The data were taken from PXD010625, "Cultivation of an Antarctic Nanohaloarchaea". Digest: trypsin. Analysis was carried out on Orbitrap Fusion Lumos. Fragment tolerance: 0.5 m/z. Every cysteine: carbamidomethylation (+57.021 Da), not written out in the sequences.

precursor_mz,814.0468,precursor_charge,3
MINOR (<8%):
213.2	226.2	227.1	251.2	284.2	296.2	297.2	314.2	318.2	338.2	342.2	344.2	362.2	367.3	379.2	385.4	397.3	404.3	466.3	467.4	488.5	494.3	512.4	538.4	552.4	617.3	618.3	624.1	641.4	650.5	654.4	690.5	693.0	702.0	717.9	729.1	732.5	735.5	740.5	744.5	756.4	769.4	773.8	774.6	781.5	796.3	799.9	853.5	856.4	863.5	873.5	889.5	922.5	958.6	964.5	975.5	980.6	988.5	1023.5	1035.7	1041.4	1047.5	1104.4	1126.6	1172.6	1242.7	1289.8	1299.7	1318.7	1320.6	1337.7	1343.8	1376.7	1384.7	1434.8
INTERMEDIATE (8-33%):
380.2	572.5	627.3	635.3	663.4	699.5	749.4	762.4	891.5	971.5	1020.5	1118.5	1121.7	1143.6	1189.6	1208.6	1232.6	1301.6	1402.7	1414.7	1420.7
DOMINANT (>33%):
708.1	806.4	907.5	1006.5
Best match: HLEPGEVEDPESTITGNPAEYR
Assignment confidence: confident, 99%
Modifications: none
Elemental formula: C104H158N28O40
Monoisotopic mass: 2439.1190 Da
Precursor error: -0.2 ppm
Intensity explained: 53%
Bond coverage: 16 of 21
Fragment matches:
251.2 → b2
338.2 → y2
362.2 → b3-18
380.2 → b3
538.4 → y4
635.3 → y5
663.4 → b6
717.9 → y13^2
744.5 → b7-18
749.4 → y6
762.4 → b7
806.4 → y7
891.5 → b8
907.5 → y8
988.5 → b9-18
1006.5 → b9
1020.5 → y9
1121.7 → y10
1208.6 → y11
1232.6 → b11
1301.6 → b12-18
1337.7 → y12
1402.7 → b13-18
1420.7 → b13
1434.8 → y13